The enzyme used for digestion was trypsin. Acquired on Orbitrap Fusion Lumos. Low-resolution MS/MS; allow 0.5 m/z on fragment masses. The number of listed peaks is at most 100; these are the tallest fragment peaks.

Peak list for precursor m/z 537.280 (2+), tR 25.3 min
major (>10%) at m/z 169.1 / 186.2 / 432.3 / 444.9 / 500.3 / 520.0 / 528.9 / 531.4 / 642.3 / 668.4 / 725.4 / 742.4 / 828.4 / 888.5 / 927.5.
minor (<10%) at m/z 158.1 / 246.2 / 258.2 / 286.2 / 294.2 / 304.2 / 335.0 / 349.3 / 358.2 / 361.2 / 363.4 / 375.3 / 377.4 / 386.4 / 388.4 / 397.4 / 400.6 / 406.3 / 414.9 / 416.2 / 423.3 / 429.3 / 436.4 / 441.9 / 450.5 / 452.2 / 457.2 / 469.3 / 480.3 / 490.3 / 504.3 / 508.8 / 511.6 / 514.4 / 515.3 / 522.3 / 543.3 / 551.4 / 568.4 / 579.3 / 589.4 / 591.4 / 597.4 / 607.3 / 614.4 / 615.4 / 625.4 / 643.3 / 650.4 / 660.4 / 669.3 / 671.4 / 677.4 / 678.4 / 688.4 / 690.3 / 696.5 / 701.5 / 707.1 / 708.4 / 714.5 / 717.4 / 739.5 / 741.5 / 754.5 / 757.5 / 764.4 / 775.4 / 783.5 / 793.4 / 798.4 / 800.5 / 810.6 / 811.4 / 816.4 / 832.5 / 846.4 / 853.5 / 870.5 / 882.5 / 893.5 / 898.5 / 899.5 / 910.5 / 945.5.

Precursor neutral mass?
1072.545 Da, where the mass equals 2 times (m/z − 1.00728).

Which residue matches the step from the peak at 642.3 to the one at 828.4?
The difference is 186.1, which corresponds to tryptophan (W), residue mass 186.1.

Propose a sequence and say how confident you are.
GQYGHVWVK
Match confidence: firm

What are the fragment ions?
{"888.5": "y7", "725.4": "y6", "444.9": "y7++", "186.2": "b2", "927.5": "b8", "828.4": "b7", "642.3": "b6", "432.3": "y3", "668.4": "y5", "531.4": "y4", "169.1": "b2-NH3", "643.3": "b6 M+1", "246.2": "y2", "614.4": "a6", "543.3": "b5", "899.5": "a8", "910.5": "b8-NH3", "514.4": "y4-NH3", "800.5": "a7", "811.4": "b7-NH3", "349.3": "b3", "625.4": "b6-NH3", "870.5": "y7-H2O", "669.3": "y5 M+1"}

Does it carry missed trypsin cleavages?
Missed sites: 0.

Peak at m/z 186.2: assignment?
The peak at m/z 186.2 is the ion b2, which here means the first 2 residues (GQ), charge 1+.

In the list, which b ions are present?
b2, b3, b5, b6, b7 and b8.